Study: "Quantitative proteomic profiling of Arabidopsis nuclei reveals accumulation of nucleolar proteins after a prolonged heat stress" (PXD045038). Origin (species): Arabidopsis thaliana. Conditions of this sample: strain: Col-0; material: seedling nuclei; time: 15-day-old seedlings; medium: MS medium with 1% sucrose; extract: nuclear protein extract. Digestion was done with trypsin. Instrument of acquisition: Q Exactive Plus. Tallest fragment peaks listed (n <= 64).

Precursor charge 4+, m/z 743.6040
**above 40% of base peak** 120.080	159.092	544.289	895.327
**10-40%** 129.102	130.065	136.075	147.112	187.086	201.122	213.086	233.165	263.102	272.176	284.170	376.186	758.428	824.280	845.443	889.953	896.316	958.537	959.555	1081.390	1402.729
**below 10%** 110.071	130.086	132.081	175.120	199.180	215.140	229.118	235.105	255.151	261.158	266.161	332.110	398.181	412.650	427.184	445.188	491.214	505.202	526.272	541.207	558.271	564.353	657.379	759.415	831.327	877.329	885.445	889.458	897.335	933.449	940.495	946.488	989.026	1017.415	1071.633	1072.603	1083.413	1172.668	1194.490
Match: KTC[Carbamidomethyl]DGM[Oxidation]DAWIFDIDDTLLSTIPYHK (0.99)
Modified residues: carbamidomethylation on C3 and oxidation on M6
Chemical formula: C132H199N31O43S2
Theoretical neutral mass: 2970.3779 Da
Mass error: +3.0 ppm
Share of listed intensity explained: 76%
Bonds covered: 15 of 24
Measured neutral mass: 2970.387 Da
Order not shown by the fragments: K1-D4, G5-D7, F11-I13, P22-Y23
Explained peaks:
  110.07 imm. H
  120.08 imm. F
  129.10 y1-H2O
  130.09 y1-NH3
  136.08 imm. Y
  147.11 y1
  159.09 imm. W
  201.12 int. LS
  215.14 int. TL
  229.12 int. DI
  233.17 int. IF-CO
  261.16 int. IF
  263.10 int. FD
  266.16 y2-H2O
  284.17 y2
  332.11 int. DDT
  376.19 int. IFD
  398.18 int. PYH
  412.65 b7^2
  491.21 int. FDID
  505.20 b4
  541.21 b9^2
  544.29 y4
  657.38 y5
  758.43 y6
  824.28 b7
  831.33 b8-CH4SO
  845.44 y7
  877.33 b8-H2O
  889.46 y15^2
  889.95 y15^2 M+1
  895.33 b8
  958.54 y8
  1017.42 b9-CH4SO
  1071.63 y9
  1081.39 b9
  1172.67 y10
  1194.49 b10
  1402.73 y12